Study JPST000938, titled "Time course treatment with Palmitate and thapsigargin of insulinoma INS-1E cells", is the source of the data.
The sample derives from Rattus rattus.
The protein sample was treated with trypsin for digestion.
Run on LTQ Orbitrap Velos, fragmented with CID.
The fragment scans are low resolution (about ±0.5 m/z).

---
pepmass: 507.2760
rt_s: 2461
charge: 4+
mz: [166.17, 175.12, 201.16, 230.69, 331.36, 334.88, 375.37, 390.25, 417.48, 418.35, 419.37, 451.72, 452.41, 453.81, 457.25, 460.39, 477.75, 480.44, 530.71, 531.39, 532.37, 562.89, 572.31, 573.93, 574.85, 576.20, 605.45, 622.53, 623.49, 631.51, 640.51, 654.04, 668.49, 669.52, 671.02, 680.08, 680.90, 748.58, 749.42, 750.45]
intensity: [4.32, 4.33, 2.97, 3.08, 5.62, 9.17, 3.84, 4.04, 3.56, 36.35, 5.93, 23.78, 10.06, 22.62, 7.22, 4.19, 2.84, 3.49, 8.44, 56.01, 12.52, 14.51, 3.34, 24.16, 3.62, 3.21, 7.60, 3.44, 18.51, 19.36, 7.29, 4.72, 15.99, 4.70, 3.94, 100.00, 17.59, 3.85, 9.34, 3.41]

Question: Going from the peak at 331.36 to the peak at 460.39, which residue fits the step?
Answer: That is a gap of 129.03, so it matches glutamate (E) (residue mass 129.04).

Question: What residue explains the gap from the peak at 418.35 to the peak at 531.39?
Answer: Observed 113.04, residue mass 113.08, matched to leucine or isoleucine (L/I).

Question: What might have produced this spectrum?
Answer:
1. (+304.21)-LIHPDEDISLEERR (confidence 99%)

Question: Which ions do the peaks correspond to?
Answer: 680.08 is y11^2 | 531.39 is b2 | 418.35 is b1 | 573.93 is y9^2 | 451.72 is y7^2 | 453.81 is y11^3 | 631.51 is y10^2 | 668.49 is b3 | 562.89 is b7^2 | 532.37 is b2+i | 334.88 is b3^2 | 640.51 is a3 | 419.37 is b1+i | 331.36 is y2 | 669.52 is b3+i | 175.12 is y1 | 166.17 is y2^2 | 460.39 is y3 | 390.25 is a1 | 572.31 is y4-17 | 230.69 is y3^2

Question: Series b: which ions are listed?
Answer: b1, b2, b3 and b7.

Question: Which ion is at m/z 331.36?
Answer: Peak m/z 331.36 -> y2: the last 2 residues (RR), charge 1+.

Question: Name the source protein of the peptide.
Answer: RCG33491, isoform CRA_a (Zfp207, A6HHB3, Rattus norvegicus), residues 380 to 393.